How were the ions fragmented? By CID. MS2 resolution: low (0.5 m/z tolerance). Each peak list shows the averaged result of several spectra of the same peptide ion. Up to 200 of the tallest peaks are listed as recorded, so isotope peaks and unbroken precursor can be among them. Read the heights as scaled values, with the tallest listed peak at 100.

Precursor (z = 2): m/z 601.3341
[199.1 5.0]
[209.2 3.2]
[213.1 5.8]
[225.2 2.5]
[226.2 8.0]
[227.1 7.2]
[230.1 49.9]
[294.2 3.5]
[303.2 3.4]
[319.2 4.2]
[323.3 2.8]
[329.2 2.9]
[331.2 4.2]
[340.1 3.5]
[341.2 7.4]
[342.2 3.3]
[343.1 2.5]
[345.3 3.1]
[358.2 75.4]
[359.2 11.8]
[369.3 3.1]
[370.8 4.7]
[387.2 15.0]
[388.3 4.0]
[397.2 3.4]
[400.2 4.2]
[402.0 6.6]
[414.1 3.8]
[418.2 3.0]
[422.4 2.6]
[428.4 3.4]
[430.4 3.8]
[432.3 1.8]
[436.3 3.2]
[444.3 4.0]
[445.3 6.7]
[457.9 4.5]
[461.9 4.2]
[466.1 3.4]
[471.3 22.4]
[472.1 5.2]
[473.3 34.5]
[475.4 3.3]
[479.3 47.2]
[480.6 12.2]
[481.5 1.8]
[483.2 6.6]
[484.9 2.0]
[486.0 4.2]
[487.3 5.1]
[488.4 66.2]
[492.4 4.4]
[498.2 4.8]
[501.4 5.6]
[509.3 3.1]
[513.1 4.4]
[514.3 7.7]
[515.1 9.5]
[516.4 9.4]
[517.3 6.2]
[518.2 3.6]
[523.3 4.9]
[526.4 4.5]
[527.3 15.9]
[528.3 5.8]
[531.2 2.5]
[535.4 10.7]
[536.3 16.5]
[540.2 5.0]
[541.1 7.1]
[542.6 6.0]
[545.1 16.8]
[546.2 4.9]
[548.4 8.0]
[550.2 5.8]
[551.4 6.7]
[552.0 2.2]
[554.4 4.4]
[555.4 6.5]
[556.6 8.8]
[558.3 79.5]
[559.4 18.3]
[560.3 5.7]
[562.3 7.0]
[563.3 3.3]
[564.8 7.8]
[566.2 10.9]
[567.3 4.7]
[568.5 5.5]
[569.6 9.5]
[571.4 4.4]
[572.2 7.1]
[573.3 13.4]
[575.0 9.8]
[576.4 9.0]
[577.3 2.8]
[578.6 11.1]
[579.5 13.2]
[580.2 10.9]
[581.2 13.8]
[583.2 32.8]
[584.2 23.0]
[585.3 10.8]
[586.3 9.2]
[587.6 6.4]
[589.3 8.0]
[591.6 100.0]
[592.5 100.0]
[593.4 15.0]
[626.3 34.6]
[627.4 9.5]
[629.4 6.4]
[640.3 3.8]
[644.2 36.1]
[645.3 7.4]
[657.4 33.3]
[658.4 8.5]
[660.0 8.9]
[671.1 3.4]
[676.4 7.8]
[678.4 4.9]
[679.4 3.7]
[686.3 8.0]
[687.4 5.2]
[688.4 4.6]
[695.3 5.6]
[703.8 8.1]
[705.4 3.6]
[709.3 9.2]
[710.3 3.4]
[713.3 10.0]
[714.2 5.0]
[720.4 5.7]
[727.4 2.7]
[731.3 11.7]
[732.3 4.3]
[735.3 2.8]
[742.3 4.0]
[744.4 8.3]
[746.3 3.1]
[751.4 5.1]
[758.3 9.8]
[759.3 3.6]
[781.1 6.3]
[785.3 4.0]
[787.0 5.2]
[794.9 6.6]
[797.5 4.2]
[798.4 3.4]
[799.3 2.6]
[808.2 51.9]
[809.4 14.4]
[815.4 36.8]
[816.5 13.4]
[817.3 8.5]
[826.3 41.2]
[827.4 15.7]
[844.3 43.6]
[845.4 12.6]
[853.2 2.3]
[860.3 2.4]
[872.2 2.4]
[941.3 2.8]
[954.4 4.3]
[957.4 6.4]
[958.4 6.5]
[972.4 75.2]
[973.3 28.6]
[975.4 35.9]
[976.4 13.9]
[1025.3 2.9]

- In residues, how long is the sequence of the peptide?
  Residues: 11.

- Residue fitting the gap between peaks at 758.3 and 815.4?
  Gap of 57.1 observed, consistent with residue mass 57.0 for glycine (G).

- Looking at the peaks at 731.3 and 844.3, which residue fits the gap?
  The difference is 113.0, which corresponds to leucine or isoleucine (L/I), residue mass 113.1.

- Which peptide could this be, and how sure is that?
  ILC[Carbamidomethyl]GTVSIKPN
Posterior probability: 99%
Runners-up: none

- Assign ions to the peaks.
    199.1 a2
  209.2 b2-H2O
  230.1 y2
  358.2 y3
  387.2 b3
  388.3 b3 iso1
  471.3 y4
  472.1 y4 iso1
  488.4 y9^2+
  527.3 b5-H2O
  528.3 b5-H2O iso1
  545.1 b5 or y10^2+
  558.3 y5
  559.4 y5 iso1
  592.5 parent-H2O^2+
  626.3 b6-H2O
  627.4 b6-H2O iso1
  644.2 b6
  645.3 b6 iso1
  657.4 y6
  658.4 y6 iso1
  713.3 b7-H2O
  714.2 b7-H2O iso1
  731.3 b7
  732.3 b7 iso1
  758.3 y7
  759.3 y7 iso1
  815.4 y8
  816.5 y8 iso1
  826.3 b8-H2O
  827.4 b8-H2O iso1
  844.3 b8
  845.4 b8 iso1
  972.4 b9
  973.3 b9 iso1
  975.4 y9
  976.4 y9 iso1

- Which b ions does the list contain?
  b3, b6, b7, b8 and b9.

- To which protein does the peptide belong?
  Flavin-containing monooxygenase 3 (Fmo3, Q9EQ76), residues 292 to 302.

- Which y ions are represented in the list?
  y2, y3, y4, y5, y6, y7, y8 and y9.